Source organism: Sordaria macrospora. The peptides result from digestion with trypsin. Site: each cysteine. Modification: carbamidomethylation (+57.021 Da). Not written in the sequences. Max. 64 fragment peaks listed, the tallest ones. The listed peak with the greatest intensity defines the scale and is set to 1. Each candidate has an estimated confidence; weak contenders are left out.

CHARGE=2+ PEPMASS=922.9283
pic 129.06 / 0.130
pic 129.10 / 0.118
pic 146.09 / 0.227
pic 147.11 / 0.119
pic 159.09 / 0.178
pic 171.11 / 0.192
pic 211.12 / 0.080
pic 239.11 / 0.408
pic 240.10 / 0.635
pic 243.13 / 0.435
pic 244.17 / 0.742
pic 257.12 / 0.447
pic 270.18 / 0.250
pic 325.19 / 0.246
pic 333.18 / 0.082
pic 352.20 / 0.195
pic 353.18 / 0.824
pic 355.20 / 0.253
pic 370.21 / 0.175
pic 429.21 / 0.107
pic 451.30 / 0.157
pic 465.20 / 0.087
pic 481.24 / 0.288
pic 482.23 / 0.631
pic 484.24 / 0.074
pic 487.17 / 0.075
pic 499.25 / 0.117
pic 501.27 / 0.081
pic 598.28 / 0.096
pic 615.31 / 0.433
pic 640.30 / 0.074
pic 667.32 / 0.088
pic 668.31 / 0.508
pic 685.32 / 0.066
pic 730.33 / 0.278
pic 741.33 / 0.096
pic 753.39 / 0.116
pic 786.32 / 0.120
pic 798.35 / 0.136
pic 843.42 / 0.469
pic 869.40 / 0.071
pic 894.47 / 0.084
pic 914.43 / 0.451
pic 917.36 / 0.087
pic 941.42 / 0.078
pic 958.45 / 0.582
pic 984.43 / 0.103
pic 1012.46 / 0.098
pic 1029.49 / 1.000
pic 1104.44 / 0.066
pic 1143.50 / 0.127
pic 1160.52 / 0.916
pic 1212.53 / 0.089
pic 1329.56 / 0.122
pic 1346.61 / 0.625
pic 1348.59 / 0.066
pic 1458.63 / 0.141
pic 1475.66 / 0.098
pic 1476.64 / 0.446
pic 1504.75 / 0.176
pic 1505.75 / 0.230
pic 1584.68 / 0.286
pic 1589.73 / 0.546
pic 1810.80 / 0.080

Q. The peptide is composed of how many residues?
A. The peptide has 15 residues.

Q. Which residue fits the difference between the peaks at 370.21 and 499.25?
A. A gap of 129.04 fits glutamate (E), residue mass 129.04.

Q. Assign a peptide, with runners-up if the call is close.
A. QQLEWMADLDNQEPK
Confidence: 99%
Other contenders: none in contention

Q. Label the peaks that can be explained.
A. 147.11 [y1 +K], 244.17 [y2 +P], 501.27 [y4 +QE], 615.31 [y5 +N], 730.33 [y6 +D], 843.42 [y7 +L], 958.45 [y8 +D], 1029.49 [y9 +A], 1160.52 [y10 +M], 1346.61 [y11 +W], 1475.66 [y12 +E], 257.12 [b2 +QQ], 370.21 [b3 +L], 499.25 [b4 +E], 685.32 [b5 +W], 129.10 [y1-H2O], 355.20 [y3-H2O], 484.24 [y4-NH3], 598.28 [y5-NH3], 941.42 [y8-NH3], 1012.46 [y9-NH3], 1143.50 [y10-NH3], 1329.56 [y11-NH3], 1458.63 [y12-NH3], 239.11 [b2-H2O], 240.10 [b2-NH3], 352.20 [b3-H2O], 353.18 [b3-NH3], 481.24 [b4-H2O], 482.23 [b4-NH3], 667.32 [b5-H2O], 668.31 [b5-NH3], 869.40 [b7-H2O], 984.43 [b8-H2O], 1212.53 [b10-H2O], 1584.68 [b13-NH3], 243.13 [int LE], 429.21 [int LEW], 159.09 [Imm-W]

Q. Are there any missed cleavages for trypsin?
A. No site was missed.

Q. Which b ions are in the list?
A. b2, b3, b4 and b5.